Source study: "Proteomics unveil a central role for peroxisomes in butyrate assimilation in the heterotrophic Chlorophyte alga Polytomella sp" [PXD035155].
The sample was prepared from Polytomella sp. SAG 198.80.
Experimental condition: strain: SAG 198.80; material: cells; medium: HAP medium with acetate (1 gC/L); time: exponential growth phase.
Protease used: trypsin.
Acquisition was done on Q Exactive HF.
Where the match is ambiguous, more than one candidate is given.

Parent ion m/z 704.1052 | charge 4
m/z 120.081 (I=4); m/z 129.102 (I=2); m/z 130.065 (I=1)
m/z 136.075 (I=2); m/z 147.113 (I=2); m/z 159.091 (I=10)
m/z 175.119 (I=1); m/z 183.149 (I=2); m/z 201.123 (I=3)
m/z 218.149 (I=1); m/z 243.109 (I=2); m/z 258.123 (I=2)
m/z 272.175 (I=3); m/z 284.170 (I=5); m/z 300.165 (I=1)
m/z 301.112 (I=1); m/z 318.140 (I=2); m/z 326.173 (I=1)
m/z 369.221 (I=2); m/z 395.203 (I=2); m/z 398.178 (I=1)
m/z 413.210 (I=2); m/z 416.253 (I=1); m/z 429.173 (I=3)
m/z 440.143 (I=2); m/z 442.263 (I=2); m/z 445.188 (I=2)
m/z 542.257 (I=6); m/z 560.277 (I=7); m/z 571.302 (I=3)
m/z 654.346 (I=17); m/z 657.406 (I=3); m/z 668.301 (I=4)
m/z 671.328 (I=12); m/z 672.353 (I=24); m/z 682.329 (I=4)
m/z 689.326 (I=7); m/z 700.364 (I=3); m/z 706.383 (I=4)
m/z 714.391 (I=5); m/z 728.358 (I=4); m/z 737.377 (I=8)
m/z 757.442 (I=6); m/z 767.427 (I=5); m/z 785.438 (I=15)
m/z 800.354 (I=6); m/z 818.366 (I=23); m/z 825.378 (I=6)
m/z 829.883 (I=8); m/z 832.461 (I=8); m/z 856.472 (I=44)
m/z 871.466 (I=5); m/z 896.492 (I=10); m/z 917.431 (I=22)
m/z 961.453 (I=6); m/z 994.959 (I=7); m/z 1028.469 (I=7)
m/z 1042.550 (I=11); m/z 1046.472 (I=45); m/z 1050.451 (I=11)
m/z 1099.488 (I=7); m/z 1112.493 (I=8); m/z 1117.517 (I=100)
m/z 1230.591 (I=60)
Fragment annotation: immonium F = 120.081, y1-H2O = 129.102, y1 = 147.113, immonium W = 159.091, internal NQ = 243.109, internal AW = 258.123, y2 = 284.170, internal DAN = 301.112, y3-H2O = 395.203, y3 = 413.210, internal DANQ = 429.173, b4 = 442.263, internal VDET = 445.188, y4 = 560.277, b5 = 571.302, b6-H2O = 654.346, b6 = 672.353, y5 = 689.326, a7 = 757.442, b7-H2O = 767.427, b7 = 785.438, y6-H2O = 800.354, y6 = 818.366, y14²⁺ = 829.883, b8 = 856.472, y7 = 917.431, y8-H2O = 1028.469, b9 = 1042.550, y8 = 1046.472, y9-H2O = 1099.488, y9 = 1117.517, y10 = 1230.591
Best candidate: KVVDETIAWIDANQLAEVEEFEHK 0.99
Modified residues: none
Formula: C126H193N31O42
Monoisotopic mass: 2812.3919 Da
Explained intensity: 77%
Bonds covered: 17 of 23
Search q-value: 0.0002
Protein match: Heat shock protein 70 (PPAR00522_LOCUS358, A0A7S0UIQ1)
Location: 582-605